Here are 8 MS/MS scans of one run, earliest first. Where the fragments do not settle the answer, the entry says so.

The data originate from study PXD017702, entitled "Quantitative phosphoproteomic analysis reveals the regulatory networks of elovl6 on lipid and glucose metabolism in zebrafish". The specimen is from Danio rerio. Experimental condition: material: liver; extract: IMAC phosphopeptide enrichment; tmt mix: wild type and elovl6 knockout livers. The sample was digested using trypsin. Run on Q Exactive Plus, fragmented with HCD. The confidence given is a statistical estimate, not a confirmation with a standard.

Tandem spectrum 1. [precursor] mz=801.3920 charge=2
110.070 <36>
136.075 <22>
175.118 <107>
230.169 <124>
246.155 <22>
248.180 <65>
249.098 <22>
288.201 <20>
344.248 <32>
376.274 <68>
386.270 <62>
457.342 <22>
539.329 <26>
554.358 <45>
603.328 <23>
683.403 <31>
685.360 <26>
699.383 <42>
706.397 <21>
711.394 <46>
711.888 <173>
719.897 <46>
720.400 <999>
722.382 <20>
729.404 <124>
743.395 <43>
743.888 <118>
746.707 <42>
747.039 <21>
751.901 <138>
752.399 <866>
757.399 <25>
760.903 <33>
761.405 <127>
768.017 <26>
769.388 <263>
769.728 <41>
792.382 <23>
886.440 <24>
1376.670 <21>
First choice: [+229.1629]-RVS[+79.9663]ESMPAM[+15.9949]LR
ID confidence: fairly confident
Not ruled out: [+229.1629]-RVSES[+79.9663]MPAM[+15.9949]LR - doubtful
The fragments leave the site open.
Matched intensity: 41%
Ions assigned for the first candidate:
110.070 <36> unassigned
136.075 <22> unassigned
175.118 <107> y1
230.169 <124> whole tag
246.155 <22> unassigned
248.180 <65> unassigned
249.098 <22> unassigned
288.201 <20> y2
344.248 <32> unassigned
376.274 <68> unassigned
386.270 <62> b1
457.342 <22> a2
539.329 <26> y5-CH4SO
554.358 <45> b3-H3PO4
603.328 <23> y5
683.403 <31> b4-H3PO4
685.360 <26> unassigned
699.383 <42> unassigned
706.397 <21> unassigned
711.394 <46> unassigned
711.888 <173> unassigned
719.897 <46> unassigned
720.400 <999> unassigned
722.382 <20> unassigned
729.404 <124> unassigned
743.395 <43> unassigned
743.888 <118> unassigned
746.707 <42> unassigned
747.039 <21> unassigned
751.901 <138> unassigned
752.399 <866> precursor-H3PO4++
757.399 <25> y7-CH4SO
760.903 <33> unassigned
761.405 <127> unassigned
768.017 <26> unassigned
769.388 <263> precursor-CH4SO++
769.728 <41> unassigned
792.382 <23> precursor-H2O++
886.440 <24> y8-CH4SO
1376.670 <21> unassigned

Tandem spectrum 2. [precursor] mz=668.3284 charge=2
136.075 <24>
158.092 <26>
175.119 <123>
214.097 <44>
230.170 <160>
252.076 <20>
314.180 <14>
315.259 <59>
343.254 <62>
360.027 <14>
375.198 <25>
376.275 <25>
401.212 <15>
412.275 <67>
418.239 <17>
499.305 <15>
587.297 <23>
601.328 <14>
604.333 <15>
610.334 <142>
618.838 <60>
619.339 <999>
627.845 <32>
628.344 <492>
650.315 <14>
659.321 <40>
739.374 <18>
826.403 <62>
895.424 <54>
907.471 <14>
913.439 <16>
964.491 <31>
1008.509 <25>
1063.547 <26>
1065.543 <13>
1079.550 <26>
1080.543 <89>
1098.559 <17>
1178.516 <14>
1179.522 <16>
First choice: [+229.1629]-IS[+79.9663]SASYSGVR
ID confidence: confident
Matched intensity: 61%
Ions assigned:
136.075 <24> immonium Y
158.092 <26> y1-NH3
175.119 <123> y1
214.097 <44> unassigned
230.170 <160> whole tag
252.076 <20> unassigned
314.180 <14> y3-NH3
315.259 <59> a1
343.254 <62> b1
360.027 <14> unassigned
375.198 <25> unassigned
376.275 <25> unassigned
401.212 <15> y4-NH3
412.275 <67> b2-H3PO4
418.239 <17> y4
499.305 <15> b3-H3PO4
587.297 <23> unassigned
601.328 <14> unassigned
604.333 <15> unassigned
610.334 <142> unassigned
618.838 <60> unassigned
619.339 <999> precursor-H3PO4++
627.845 <32> unassigned
628.344 <492> unassigned
650.315 <14> b4-H2O
659.321 <40> precursor-H2O++
739.374 <18> y7
826.403 <62> y8
895.424 <54> y9-H3PO4
907.471 <14> b7-H3PO4
913.439 <16> unassigned
964.491 <31> b8-H3PO4
1008.509 <25> unassigned
1063.547 <26> unassigned
1065.543 <13> unassigned
1079.550 <26> unassigned
1080.543 <89> unassigned
1098.559 <17> unassigned
1178.516 <14> unassigned
1179.522 <16> unassigned

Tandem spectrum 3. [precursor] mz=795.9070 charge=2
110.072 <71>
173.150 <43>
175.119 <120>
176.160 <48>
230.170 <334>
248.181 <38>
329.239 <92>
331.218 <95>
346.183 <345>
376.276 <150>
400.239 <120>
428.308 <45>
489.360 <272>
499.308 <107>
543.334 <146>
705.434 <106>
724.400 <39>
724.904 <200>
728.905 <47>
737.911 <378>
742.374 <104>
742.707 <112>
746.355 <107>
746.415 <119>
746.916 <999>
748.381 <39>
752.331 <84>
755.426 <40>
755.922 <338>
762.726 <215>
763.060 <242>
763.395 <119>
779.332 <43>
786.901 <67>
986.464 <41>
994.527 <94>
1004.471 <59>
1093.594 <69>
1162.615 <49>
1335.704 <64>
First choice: [+229.1629]-TS[+79.9663]VSSDTDLK[+229.1629]
ID confidence: confident
Matched intensity: 43%
Ions assigned:
110.072 <71> unassigned
173.150 <43> unassigned
175.119 <120> unassigned
176.160 <48> unassigned
230.170 <334> whole tag
248.181 <38> unassigned
329.239 <92> unassigned
331.218 <95> b1
346.183 <345> unassigned
376.276 <150> y1
400.239 <120> b2-H3PO4
428.308 <45> unassigned
489.360 <272> y2
499.308 <107> b3-H3PO4
543.334 <146> unassigned
705.434 <106> y4
724.400 <39> unassigned
724.904 <200> unassigned
728.905 <47> unassigned
737.911 <378> unassigned
742.374 <104> unassigned
742.707 <112> unassigned
746.355 <107> unassigned
746.415 <119> unassigned
746.916 <999> precursor-H3PO4++
748.381 <39> unassigned
752.331 <84> unassigned
755.426 <40> unassigned
755.922 <338> unassigned
762.726 <215> unassigned
763.060 <242> unassigned
763.395 <119> unassigned
779.332 <43> unassigned
786.901 <67> precursor-H2O++
986.464 <41> unassigned
994.527 <94> y7
1004.471 <59> b8-H3PO4
1093.594 <69> y8
1162.615 <49> y9-H3PO4
1335.704 <64> unassigned

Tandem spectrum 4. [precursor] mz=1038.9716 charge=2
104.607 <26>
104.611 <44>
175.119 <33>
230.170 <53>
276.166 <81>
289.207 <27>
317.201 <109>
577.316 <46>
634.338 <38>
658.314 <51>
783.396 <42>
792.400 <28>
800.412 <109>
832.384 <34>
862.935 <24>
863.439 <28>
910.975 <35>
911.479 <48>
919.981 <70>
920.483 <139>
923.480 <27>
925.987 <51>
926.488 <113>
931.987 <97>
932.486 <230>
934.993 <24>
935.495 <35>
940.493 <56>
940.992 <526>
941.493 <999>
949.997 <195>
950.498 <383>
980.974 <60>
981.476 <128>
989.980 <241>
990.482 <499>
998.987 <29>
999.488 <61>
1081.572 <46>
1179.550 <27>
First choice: [+229.1629]-SPYGPS[+79.9663]PLGRPSS[+79.9663]ETR
ID confidence: tentative
Not ruled out: [+229.1629]-SPYGPS[+79.9663]PLGRPS[+79.9663]SETR - tentative
The fragments leave the site open.
Ions assigned for the first candidate:
104.607 <26> unassigned
104.611 <44> unassigned
175.119 <33> y1
230.170 <53> whole tag
276.166 <81> y2
289.207 <27> a1
317.201 <109> b1
577.316 <46> b3
634.338 <38> b4
658.314 <51> y6-H3PO4
783.396 <42> unassigned
792.400 <28> unassigned
800.412 <109> b6-H3PO4
832.384 <34> unassigned
862.935 <24> unassigned
863.439 <28> unassigned
910.975 <35> unassigned
911.479 <48> unassigned
919.981 <70> unassigned
920.483 <139> unassigned
923.480 <27> unassigned
925.987 <51> unassigned
926.488 <113> unassigned
931.987 <97> unassigned
932.486 <230> unassigned
934.993 <24> unassigned
935.495 <35> unassigned
940.493 <56> unassigned
940.992 <526> unassigned
941.493 <999> unassigned
949.997 <195> unassigned
950.498 <383> unassigned
980.974 <60> unassigned
981.476 <128> unassigned
989.980 <241> precursor-H3PO4++
990.482 <499> precursor-H3PO4++ M+1
998.987 <29> unassigned
999.488 <61> unassigned
1081.572 <46> y10-H3PO4
1179.550 <27> y10

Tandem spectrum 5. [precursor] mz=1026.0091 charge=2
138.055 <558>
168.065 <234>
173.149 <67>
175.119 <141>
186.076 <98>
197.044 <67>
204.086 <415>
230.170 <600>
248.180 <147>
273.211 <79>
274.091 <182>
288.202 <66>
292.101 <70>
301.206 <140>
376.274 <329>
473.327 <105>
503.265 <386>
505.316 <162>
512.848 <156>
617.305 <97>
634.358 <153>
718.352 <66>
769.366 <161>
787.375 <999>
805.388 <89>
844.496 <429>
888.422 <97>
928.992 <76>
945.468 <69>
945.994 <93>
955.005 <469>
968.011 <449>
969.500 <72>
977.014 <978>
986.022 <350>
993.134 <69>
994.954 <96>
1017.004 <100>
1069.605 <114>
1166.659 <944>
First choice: [+229.1629]-ASDNTS[+79.9663]PPQPIEEK[+229.1629]
ID confidence: confident
Matched intensity: 56%
Ions assigned:
138.055 <558> unassigned
168.065 <234> unassigned
173.149 <67> unassigned
175.119 <141> unassigned
186.076 <98> unassigned
197.044 <67> unassigned
204.086 <415> unassigned
230.170 <600> whole tag
248.180 <147> unassigned
273.211 <79> a1
274.091 <182> unassigned
288.202 <66> unassigned
292.101 <70> unassigned
301.206 <140> b1
376.274 <329> y1
473.327 <105> unassigned
503.265 <386> b3
505.316 <162> y2
512.848 <156> unassigned
617.305 <97> b4
634.358 <153> y3
718.352 <66> b5
769.366 <161> unassigned
787.375 <999> b6-H3PO4
805.388 <89> unassigned
844.496 <429> y5
888.422 <97> unassigned
928.992 <76> unassigned
945.468 <69> unassigned
945.994 <93> unassigned
955.005 <469> unassigned
968.011 <449> unassigned
969.500 <72> unassigned
977.014 <978> precursor-H3PO4++
986.022 <350> unassigned
993.134 <69> unassigned
994.954 <96> unassigned
1017.004 <100> precursor-H2O++
1069.605 <114> y7
1166.659 <944> y8

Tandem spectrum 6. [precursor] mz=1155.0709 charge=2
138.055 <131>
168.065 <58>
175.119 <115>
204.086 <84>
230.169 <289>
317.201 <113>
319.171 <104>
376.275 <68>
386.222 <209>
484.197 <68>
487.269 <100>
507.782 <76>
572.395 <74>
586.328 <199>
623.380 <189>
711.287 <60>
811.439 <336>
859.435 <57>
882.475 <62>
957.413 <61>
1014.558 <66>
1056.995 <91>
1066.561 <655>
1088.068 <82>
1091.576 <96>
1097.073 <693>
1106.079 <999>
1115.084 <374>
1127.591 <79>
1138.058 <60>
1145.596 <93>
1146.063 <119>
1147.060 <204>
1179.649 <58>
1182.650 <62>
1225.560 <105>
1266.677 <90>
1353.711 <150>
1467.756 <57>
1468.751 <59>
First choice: [+229.1629]-SS[+79.9663]TGSLNSSLPSAPQPAVGSR
ID confidence: fairly confident
Matched intensity: 61%
Ions assigned:
138.055 <131> unassigned
168.065 <58> unassigned
175.119 <115> y1
204.086 <84> unassigned
230.169 <289> whole tag
317.201 <113> b1
319.171 <104> y3
376.275 <68> unassigned
386.222 <209> b2-H3PO4
484.197 <68> b2
487.269 <100> b3-H3PO4
507.782 <76> unassigned
572.395 <74> unassigned
586.328 <199> y6
623.380 <189> unassigned
711.287 <60> b5-H2O
811.439 <336> y8
859.435 <57> unassigned
882.475 <62> y9
957.413 <61> unassigned
1014.558 <66> unassigned
1056.995 <91> unassigned
1066.561 <655> y11
1088.068 <82> unassigned
1091.576 <96> unassigned
1097.073 <693> unassigned
1106.079 <999> precursor-H3PO4++
1115.084 <374> unassigned
1127.591 <79> unassigned
1138.058 <60> unassigned
1145.596 <93> b10-H3PO4
1146.063 <119> precursor-H2O++
1147.060 <204> unassigned
1179.649 <58> y12
1182.650 <62> unassigned
1225.560 <105> b10-H2O
1266.677 <90> y13
1353.711 <150> y14
1467.756 <57> y15
1468.751 <59> y15 M+1

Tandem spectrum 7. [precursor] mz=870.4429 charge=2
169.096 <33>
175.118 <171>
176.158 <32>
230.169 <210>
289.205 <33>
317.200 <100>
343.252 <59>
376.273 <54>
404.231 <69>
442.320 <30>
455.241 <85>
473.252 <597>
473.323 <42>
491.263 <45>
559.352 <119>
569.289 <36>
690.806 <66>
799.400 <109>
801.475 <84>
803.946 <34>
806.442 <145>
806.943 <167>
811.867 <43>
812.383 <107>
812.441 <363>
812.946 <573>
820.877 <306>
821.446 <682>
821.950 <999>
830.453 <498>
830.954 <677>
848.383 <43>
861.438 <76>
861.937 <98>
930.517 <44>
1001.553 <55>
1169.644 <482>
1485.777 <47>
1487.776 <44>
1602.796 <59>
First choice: [+229.1629]-SSS[+79.9663]PAAELELGTLR
ID confidence: confident
Matched intensity: 51%
Ions assigned:
169.096 <33> unassigned
175.118 <171> y1
176.158 <32> unassigned
230.169 <210> whole tag
289.205 <33> a1
317.200 <100> b1
343.252 <59> unassigned
376.273 <54> unassigned
404.231 <69> b2
442.320 <30> unassigned
455.241 <85> unassigned
473.252 <597> b3-H3PO4
473.323 <42> unassigned
491.263 <45> unassigned
559.352 <119> y5
569.289 <36> unassigned
690.806 <66> unassigned
799.400 <109> unassigned
801.475 <84> y7
803.946 <34> unassigned
806.442 <145> unassigned
806.943 <167> unassigned
811.867 <43> unassigned
812.383 <107> unassigned
812.441 <363> unassigned
812.946 <573> unassigned
820.877 <306> unassigned
821.446 <682> precursor-H3PO4++
821.950 <999> precursor-H3PO4++ M+1
830.453 <498> unassigned
830.954 <677> unassigned
848.383 <43> unassigned
861.438 <76> precursor-H2O++
861.937 <98> precursor-H2O++ M+1
930.517 <44> y8
1001.553 <55> y9
1169.644 <482> y11
1485.777 <47> unassigned
1487.776 <44> unassigned
1602.796 <59> unassigned

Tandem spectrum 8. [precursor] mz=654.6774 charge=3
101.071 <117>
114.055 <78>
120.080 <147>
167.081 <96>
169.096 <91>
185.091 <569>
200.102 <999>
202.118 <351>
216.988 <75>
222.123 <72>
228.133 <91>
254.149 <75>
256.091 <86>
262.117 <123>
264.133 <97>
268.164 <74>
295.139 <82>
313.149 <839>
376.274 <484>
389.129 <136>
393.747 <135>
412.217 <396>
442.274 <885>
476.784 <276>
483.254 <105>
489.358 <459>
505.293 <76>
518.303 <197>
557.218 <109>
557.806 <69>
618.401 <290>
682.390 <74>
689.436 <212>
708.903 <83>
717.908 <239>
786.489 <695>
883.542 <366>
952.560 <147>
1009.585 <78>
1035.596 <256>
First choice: [+42.0106]-AAQVATLNTS[+79.9663]PPAELK[+229.1629]
ID confidence: fairly confident
Matched intensity: 75%
Ions assigned:
101.071 <117> immonium Q
114.055 <78> b1
120.080 <147> unassigned
167.081 <96> b2-H2O
169.096 <91> internal PA
185.091 <569> b2
200.102 <999> internal AQ
202.118 <351> unassigned
216.988 <75> unassigned
222.123 <72> unassigned
228.133 <91> internal QV
254.149 <75> unassigned
256.091 <86> unassigned
262.117 <123> unassigned
264.133 <97> unassigned
268.164 <74> unassigned
295.139 <82> b3-H2O
313.149 <839> b3
376.274 <484> y1
389.129 <136> unassigned
393.747 <135> y5++
412.217 <396> b4
442.274 <885> y6++
476.784 <276> y7-H3PO4++
483.254 <105> b5
489.358 <459> y2
505.293 <76> unassigned
518.303 <197> unassigned
557.218 <109> unassigned
557.806 <69> unassigned
618.401 <290> y3
682.390 <74> unassigned
689.436 <212> y4
708.903 <83> unassigned
717.908 <239> unassigned
786.489 <695> y5
883.542 <366> y6
952.560 <147> y7-H3PO4
1009.585 <78> unassigned
1035.596 <256> unassigned